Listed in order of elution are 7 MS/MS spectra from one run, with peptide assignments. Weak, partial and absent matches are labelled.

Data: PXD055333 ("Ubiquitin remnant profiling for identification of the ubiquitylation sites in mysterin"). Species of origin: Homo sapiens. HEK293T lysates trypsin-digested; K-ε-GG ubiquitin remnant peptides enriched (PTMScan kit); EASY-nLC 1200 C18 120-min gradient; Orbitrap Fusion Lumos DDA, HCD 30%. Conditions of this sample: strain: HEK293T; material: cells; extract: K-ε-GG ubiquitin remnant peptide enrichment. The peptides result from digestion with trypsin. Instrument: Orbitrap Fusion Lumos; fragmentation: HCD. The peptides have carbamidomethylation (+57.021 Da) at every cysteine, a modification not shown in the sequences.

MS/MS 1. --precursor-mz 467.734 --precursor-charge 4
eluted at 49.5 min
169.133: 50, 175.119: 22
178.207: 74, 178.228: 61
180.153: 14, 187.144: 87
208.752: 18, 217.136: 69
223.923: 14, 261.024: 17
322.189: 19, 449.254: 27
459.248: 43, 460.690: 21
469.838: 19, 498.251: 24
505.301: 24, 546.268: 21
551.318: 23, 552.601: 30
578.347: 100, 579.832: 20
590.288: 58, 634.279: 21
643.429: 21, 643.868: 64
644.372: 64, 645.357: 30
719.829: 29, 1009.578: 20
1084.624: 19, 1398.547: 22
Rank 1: TLSKDDVNYK[GG]MHFR
Confidence in the match: 70%
Competing matches: TLSK[GG]DDVNYKMHFR - 20%
Too few site-determining ions to place the modification firmly.
Measured neutral mass: 1866.907 Da
Ion assignments (top candidate): a2+ = 187.14 | y4+ = 590.29 | y3+ = 459.25 | y10++ = 719.83 | y6++ = 498.25 | y1+ = 175.12 | y2+ = 322.19

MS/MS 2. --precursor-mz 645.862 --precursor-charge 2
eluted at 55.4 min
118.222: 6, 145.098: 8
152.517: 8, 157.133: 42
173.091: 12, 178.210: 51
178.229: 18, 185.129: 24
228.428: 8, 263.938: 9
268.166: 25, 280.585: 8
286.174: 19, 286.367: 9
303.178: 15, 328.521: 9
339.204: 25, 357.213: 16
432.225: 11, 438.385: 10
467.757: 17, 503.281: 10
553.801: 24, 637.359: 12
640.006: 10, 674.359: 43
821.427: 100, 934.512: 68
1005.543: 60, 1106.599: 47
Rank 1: ALTALFK[GG]EQR
Confidence in the match: 99%
PTMs: a diglycine remnant of ubiquitin on K7
Molecular formula: C57H95N17O17
Explained intensity: 80%
Cleavages seen: 7 of 9
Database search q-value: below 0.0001
Measured neutral mass: 1289.709 Da
Stretches of unproven order: A1-L2, Q9-R10
Ion assignments: y5+ = 821.43 | y6+ = 934.51 | y7+ = 1005.54 | y8+ = 1106.60 | y4+ = 674.36 | a2+ = 157.13 | b4-H2O+ = 339.20 | b3-H2O+ = 268.17 | b2+ = 185.13 | y8++ = 553.80 | b3+ = 286.17 | y6++ = 467.76 | b4+ = 357.21 | y2+ = 303.18 | prec-NH3++ = 637.36 | int TA = 173.09 | y3+ = 432.23 | y7++ = 503.28 | int TA-CO = 145.10

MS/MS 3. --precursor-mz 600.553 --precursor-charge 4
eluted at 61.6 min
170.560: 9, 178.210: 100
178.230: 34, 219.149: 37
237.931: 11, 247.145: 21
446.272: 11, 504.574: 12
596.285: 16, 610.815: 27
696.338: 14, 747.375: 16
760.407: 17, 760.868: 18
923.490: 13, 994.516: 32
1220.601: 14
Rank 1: FVLK[GG]NYGENPEAYNEELKK
Confidence in the match: 90%
PTMs: a diglycine remnant of ubiquitin on K4
Molecular formula: C108H163N27O35
Explained intensity: 48%
Cleavages seen: 6 of 18
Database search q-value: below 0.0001
Measured neutral mass: 2398.183 Da
Stretches of unproven order: F1-V2, L3-Y6, G7-N9, P10-E11, N14-K19
Ion assignments: a2+ = 219.15 | y8+ = 994.52 | y10++ = 610.82 | b2+ = 247.15 | y13++ = 760.87 | y6+ = 760.41 | prec-NH3++++ = 596.29 | y10+ = 1220.60 | y7+ = 923.49

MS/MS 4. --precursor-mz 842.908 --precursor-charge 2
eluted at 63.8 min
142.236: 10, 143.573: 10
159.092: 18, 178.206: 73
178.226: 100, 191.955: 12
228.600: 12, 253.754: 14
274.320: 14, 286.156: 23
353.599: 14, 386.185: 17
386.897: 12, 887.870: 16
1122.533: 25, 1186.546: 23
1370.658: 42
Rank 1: WQAIYK[GG]QFDTDR
Confidence in the match: 90%
PTMs: a diglycine remnant of ubiquitin on K6
Molecular formula: C76H109N21O23
Explained intensity: 23%
Cleavages seen: 3 of 11
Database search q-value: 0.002
Measured neutral mass: 1683.801 Da
Stretches of unproven order: W1-Q2, Y5-R12
Ion assignments: y10+ = 1370.66 | y8+ = 1186.55 | W immonium = 159.09 | b3+ = 386.19

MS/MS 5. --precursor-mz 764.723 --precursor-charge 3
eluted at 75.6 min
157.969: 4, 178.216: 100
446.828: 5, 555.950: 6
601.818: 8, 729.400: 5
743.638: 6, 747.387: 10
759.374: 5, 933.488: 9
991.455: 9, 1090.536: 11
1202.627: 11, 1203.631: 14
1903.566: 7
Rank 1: GK[GG]LGVCFDVPTASVTEIQEK
Confidence in the match: 60%
Competing matches: other - 40%
Measured neutral mass: 2291.147 Da
Ion assignments: y11+ isotope = 1203.63 | y11+ = 1202.63 | b9+ = 1090.54 | y6+ = 747.39 | y8+ = 933.49 | y11++ = 601.82

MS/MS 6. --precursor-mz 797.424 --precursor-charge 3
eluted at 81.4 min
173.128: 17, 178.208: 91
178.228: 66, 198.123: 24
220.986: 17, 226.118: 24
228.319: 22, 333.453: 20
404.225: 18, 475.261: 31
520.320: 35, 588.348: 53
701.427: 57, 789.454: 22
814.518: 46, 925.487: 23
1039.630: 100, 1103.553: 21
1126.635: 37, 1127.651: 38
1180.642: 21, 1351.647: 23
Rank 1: VSDDEYK[GG]VTISPQLLLATQR
Confidence in the match: 90%
PTMs: a diglycine remnant of ubiquitin on K7
Molecular formula: C104H172N28O36
Explained intensity: 51%
Cleavages seen: 6 of 19
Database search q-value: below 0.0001
Measured neutral mass: 2389.250 Da
Stretches of unproven order: V1-S11, P12-Q13, T18-R20
Ion assignments: y9+ = 1039.63 | y6+ = 701.43 | y5+ = 588.35 | y7+ = 814.52 | y9++ = 520.32 | y4+ = 475.26 | int PQ = 226.12 | int PQ-CO = 198.12 | b11+ = 1351.65 | y3+ = 404.23

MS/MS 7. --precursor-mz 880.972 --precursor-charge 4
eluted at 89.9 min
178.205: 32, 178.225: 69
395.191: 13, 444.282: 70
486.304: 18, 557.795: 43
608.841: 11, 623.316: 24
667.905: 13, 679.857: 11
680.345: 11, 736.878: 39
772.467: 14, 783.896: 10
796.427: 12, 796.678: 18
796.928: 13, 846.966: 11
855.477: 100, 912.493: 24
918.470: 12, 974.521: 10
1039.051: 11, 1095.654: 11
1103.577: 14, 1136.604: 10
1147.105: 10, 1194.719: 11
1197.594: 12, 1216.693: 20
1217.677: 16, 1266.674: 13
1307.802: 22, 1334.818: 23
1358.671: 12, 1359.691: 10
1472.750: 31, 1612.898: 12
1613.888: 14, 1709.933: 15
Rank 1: EPLPPIQQHIWNMLNPPAEVTTK[GG]SQIPLSK
Confidence in the match: 90%
PTMs: a diglycine remnant of ubiquitin on K23
Molecular formula: C159H254N42O46S
Explained intensity: 40%
Cleavages seen: 8 of 29
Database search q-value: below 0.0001
Measured neutral mass: 3519.859 Da
Stretches of unproven order: E1-L14, P17-A18, T21-K23, S24-I26, P27-K30
Ion assignments: y15++ = 855.48 | y4+ = 444.28 | y16++ = 912.49 | y10+ = 1216.69 | y15+ = 1709.93 | b19++ = 1103.58 | y7+ = 772.47 | int PPAE = 395.19 | y14+ = 1612.90 | y15-NH3++ = 846.97 | y10++ = 608.84 | b18++ = 1039.05 | b13-H2O++ = 783.90 | b10-NH3+ = 1136.60